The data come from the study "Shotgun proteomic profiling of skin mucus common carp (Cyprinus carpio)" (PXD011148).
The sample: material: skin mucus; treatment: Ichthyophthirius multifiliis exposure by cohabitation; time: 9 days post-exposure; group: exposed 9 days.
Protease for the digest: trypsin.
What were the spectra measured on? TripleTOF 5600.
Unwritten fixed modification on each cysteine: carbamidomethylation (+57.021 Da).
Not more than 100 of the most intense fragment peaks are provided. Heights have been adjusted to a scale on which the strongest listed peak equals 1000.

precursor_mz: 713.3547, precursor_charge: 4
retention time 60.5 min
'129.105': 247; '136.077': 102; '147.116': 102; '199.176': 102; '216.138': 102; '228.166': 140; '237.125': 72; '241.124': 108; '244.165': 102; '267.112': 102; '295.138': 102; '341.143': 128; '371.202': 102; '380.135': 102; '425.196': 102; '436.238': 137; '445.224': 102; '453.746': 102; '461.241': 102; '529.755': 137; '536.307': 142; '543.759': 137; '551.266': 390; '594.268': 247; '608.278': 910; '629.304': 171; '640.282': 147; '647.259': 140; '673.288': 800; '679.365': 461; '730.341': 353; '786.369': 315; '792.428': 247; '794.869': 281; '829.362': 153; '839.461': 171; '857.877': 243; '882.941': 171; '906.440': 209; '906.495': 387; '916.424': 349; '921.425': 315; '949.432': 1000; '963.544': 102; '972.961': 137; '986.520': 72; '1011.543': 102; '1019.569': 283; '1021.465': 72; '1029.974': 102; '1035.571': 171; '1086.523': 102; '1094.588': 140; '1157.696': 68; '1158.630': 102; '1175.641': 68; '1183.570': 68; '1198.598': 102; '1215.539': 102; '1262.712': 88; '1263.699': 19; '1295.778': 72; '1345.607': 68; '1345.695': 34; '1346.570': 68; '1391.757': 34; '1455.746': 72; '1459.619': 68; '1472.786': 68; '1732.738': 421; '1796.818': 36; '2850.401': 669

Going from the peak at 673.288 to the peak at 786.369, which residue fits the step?
They sit 113.081 apart, and that matches leucine or isoleucine (L/I) (residue mass 113.084).

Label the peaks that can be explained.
[(147.116, "y1 +K"), (436.238, "y4 +TTS"), (551.266, "y5 +D"), (679.365, "y6 +K"), (906.495, "y8 +NL"), (453.746, "y8(2+)"), (1019.569, "y9 +I"), (1175.641, "y11 +GV"), (1262.712, "y12 +S"), (1391.757, "y13 +E"), (882.941, "y16(2+) +EMI"), (673.288, "b6"), (786.369, "b7 +L"), (949.432, "b8 +Y"), (543.759, "b9(2+) +H"), (1215.539, "b10 +E"), (608.278, "b10(2+)"), (1346.570, "b11 +M"), (730.341, "b12(2+) +I"), (794.869, "b13(2+) +E"), (1732.738, "b15 +SG"), (916.424, "b16(2+) +V"), (972.961, "b17(2+) +I"), (1029.974, "b18(2+) +N"), (1086.523, "b19(2+) +L"), (216.138, "y2-18"), (1158.630, "y11-17"), (829.362, "b14-18(2+)"), (857.877, "b15-18(2+)"), (1021.465, "b18-17(2+)"), (2850.401, "precursor"), (136.077, "immonium Y")]

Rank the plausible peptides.
1. TREGNDLYHEMIESGVINLKDTTSK [confident]

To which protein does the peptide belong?
ATP synthase F(1) complex catalytic subunit beta, mitochondrial (ATP5F1B, Q9PTY0), residues 230 to 254 (shared; other genes: 9).

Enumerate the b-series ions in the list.
b6, b7, b8, b9, b10, b11, b12, b13, b15, b16, b17, b18 and b19.

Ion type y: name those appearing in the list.
y1, y4, y5, y6, y8, y9, y11, y12, y13 and y16.